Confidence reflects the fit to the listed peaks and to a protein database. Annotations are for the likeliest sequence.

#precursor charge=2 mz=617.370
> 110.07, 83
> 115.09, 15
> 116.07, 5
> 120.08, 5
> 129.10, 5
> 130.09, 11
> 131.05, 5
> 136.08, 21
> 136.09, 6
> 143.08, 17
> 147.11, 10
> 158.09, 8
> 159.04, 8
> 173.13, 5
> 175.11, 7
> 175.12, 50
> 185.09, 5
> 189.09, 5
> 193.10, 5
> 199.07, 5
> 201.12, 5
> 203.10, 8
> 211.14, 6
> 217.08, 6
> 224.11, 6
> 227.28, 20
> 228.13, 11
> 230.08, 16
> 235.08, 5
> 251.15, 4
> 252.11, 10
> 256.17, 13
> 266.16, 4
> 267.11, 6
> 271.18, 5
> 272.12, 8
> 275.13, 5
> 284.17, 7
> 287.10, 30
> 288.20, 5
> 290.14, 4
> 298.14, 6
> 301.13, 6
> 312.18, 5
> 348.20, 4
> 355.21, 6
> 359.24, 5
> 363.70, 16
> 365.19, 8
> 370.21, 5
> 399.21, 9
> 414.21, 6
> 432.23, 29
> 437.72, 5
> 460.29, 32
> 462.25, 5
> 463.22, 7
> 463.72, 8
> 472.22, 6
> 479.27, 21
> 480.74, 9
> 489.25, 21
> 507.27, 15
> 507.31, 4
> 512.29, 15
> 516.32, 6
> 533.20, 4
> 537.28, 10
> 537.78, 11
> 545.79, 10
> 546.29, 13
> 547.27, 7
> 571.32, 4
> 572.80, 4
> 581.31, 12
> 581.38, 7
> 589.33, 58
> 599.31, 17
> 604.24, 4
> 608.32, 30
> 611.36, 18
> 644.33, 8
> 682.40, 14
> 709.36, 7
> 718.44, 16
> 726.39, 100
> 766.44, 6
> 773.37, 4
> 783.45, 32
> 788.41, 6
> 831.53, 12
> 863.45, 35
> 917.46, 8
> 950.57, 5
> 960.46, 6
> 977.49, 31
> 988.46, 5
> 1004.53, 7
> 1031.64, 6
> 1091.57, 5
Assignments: y1 = 147.11, y2 = 284.17, y3 = 355.21, y5 = 581.38, y6 = 718.44, y7 = 831.53, y9 = 1031.64, y9(2+) = 516.32, b2 = 203.10, b3 = 290.14, b7 = 766.44, b9 = 950.57, y1-H2O = 129.10, y1-NH3 = 130.09, y2-H2O = 266.16, y9-H2O(2+) = 507.31, b2-H2O = 185.09, b3-H2O = 272.12, a2 = 175.11, immonium H = 110.07
Peptide: TTSILHLLAHK
Certainty: 99%
Alternative assignments: none found
Modified residues: none
Calculated mass: 1232.7241 Da
Intensity explained: 18%
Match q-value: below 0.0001
Residues whose order the peaks leave open: none

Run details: Digestion enzyme: trypsin. The technique used to fragment the peptides was HCD.